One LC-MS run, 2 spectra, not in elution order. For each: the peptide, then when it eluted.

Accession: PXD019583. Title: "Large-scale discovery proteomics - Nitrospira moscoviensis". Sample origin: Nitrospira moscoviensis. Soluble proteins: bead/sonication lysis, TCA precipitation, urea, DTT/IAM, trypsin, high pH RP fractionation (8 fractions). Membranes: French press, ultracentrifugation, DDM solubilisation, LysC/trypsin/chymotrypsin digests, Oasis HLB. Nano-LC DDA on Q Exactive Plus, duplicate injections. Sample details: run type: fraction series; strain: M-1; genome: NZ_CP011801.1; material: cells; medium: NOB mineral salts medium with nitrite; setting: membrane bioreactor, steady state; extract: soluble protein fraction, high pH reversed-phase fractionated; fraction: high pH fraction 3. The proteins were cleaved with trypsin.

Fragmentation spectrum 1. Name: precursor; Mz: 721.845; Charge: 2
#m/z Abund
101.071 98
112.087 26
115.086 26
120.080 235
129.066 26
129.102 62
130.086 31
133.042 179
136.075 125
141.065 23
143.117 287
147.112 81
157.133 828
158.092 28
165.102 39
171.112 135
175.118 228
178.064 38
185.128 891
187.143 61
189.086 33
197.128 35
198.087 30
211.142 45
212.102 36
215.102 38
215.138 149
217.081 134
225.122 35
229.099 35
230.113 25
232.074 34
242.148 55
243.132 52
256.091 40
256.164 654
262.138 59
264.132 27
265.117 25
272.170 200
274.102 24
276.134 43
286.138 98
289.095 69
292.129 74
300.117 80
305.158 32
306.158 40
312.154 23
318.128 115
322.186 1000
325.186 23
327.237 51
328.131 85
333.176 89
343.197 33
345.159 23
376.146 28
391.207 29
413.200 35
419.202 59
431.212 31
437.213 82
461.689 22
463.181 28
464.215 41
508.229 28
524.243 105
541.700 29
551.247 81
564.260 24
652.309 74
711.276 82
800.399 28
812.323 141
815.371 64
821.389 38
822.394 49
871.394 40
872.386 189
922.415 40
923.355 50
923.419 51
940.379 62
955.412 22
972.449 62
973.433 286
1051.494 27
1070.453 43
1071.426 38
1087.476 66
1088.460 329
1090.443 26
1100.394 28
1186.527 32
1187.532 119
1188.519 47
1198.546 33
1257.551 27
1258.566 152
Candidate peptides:
1. AIAVDTGYQSN[+0.9840]FR - 99%
Assignments:
101.071  immonium Q
112.087  immonium R-NH3
120.080  immonium F
136.075  immonium Y
143.117  internal AV-CO
157.133  a2
158.092  y1-NH3
171.112  internal AV
175.118  y1
185.128  b2
189.086  internal DT-CO
215.102  internal VD
217.081  internal DT
256.091  internal DTG-H2O
256.164  b3
264.132  internal YQ-CO
274.102  internal DTG
286.138  internal AVD
292.129  internal YQ
305.158  y2-NH3
322.186  y2
419.202  y3-H2O
437.213  y3
524.243  y4
652.309  y5
815.371  y6
872.386  y7
973.433  y8
1070.453  y9-H2O
1071.426  y9-NH3
1088.460  y9
1187.532  y10
1258.566  y11
Retention time: 53.6 min

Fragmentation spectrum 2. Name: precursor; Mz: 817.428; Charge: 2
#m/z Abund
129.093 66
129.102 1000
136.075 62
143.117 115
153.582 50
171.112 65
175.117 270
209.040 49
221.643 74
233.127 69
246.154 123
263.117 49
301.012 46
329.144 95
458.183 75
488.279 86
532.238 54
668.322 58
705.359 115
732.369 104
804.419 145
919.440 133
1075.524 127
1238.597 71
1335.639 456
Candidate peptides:
1. AVKPYGVDVSSGVEAR - 99%
Assignments:
136.075  immonium Y
143.117  a2
171.112  b2
175.117  y1
246.154  y2
488.279  internal VKPY
532.238  internal PYGVD
668.322  y13++
705.359  y7
732.369  y14++
804.419  y8
919.440  y9
1075.524  y11
1238.597  y12
1335.639  y13
Retention time: 38.9 min